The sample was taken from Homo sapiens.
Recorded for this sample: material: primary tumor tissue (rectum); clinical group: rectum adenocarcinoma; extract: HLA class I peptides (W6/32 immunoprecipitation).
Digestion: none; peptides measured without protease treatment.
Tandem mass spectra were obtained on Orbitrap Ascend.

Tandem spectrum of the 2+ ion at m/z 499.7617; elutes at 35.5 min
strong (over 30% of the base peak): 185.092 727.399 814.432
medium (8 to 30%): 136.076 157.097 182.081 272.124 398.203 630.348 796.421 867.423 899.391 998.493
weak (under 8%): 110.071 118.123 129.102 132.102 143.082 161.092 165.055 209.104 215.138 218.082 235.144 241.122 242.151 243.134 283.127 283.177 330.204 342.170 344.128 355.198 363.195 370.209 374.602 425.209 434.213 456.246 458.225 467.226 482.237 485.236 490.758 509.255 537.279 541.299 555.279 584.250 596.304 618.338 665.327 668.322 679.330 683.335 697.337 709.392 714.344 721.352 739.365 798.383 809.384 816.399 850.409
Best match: SPSPGKDPTL
ID confidence: 99%
Modifications: none | Chemical formula: C43H71N11O16 | Monoisotopic mass: 997.5080 Da | Share of listed intensity explained: 56% | Cleavages seen: 6 of 9 | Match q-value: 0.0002 | Protein match: Heat shock factor protein 4 (HSF4, Q9ULV5) | Position in protein: 438-447 | Precursor neutral mass: 997.509 Da
Assignments: 132.102 y1, 157.097 a2, 185.092 b2, 215.138 y2-H2O, 272.124 b3, 283.177 int(PGK), 330.204 y3, 355.198 y7-H2O²⁺, 370.209 int(SPGK), 398.203 int(PGKD), 425.209 b9-H2O²⁺, 434.213 b9²⁺, 456.246 y9²⁺, 490.758 parent-H2O²⁺, 596.304 int(PGKDPT), 630.348 y6, 709.392 y7-H2O, 727.399 y7, 796.421 y8-H2O, 814.432 y8, 867.423 b9
Another precursor seems to contribute: KAEEPPSQL, 2+, precursor 499.76. Ions: 458.225 b4, 541.299 y5, 555.279 b5, 739.365 b7